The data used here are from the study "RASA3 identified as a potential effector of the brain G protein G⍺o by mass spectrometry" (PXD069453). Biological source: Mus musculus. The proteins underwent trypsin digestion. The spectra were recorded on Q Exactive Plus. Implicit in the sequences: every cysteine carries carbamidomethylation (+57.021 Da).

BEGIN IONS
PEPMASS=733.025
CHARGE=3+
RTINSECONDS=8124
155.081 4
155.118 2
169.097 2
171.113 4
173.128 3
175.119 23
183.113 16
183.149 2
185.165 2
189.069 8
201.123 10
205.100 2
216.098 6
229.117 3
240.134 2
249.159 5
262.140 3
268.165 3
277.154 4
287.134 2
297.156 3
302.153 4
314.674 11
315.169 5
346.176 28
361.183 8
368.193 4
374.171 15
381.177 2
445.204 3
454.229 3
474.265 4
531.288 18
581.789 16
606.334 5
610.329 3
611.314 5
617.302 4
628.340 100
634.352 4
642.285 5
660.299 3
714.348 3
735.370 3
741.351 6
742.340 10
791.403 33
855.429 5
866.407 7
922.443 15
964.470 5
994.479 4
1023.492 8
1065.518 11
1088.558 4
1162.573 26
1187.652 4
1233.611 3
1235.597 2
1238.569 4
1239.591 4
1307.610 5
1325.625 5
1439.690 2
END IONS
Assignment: D[-18.0106]LYANTVLSGGTTMYPGIADR, probability 35% or D[-18.0106]LYANTVLSGGTTMYPGLADR, probability 35% or DLYANT[-18.0106]VLSGGTTMYPGIADR, probability 10% or another sequence or form, probability 20%
Explained peaks for the leading candidate: 155.081: int(PG); 171.113: int(GI); 173.128: int(TV-CO); 175.119: y1; 183.113: a2; 201.123: int(TV); 216.098: int(NT); 249.159: int(LY-CO); 268.165: int(PGI); 277.154: int(LY); 287.134: int(ANT); 314.674: y6 2+; 346.176: a3; 361.183: y3; 374.171: b3; 445.204: b4; 454.229: int(PGIAD); 474.265: y4; 531.288: y5; 610.329: y6-H2O; 611.314: y6-NH3; 628.340: y6; 642.285: b6-H2O; 660.299: b6; 741.351: b7-H2O; 742.340: b7-NH3; 791.403: y7; 855.429: b8-NH3; 922.443: y8; 1023.492: y9; 1307.610: y13-H2O; 1325.625: y13